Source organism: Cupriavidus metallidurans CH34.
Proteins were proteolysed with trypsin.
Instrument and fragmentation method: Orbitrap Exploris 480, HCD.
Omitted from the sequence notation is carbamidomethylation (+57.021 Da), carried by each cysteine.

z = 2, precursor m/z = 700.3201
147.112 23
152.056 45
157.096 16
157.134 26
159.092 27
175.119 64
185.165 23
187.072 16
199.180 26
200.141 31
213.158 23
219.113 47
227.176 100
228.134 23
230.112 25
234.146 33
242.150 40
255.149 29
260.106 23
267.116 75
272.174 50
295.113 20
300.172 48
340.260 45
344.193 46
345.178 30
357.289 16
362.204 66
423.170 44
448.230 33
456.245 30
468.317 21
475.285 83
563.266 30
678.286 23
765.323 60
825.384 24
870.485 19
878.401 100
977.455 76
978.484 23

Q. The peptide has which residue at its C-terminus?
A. It is arginine (R).

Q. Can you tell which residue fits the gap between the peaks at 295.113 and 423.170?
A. Taking the difference yields 128.057, in agreement with glutamine (Q), residue mass 128.059.

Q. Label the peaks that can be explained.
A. {"175.119": "y1", "448.230": "y3", "563.266": "y4", "678.286": "y5", "765.323": "y6", "878.401": "y7", "977.455": "y8", "295.113": "b2", "423.170": "b3", "267.116": "a2"}

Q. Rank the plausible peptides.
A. YMQVLSDDLCR
Assignment confidence: 99%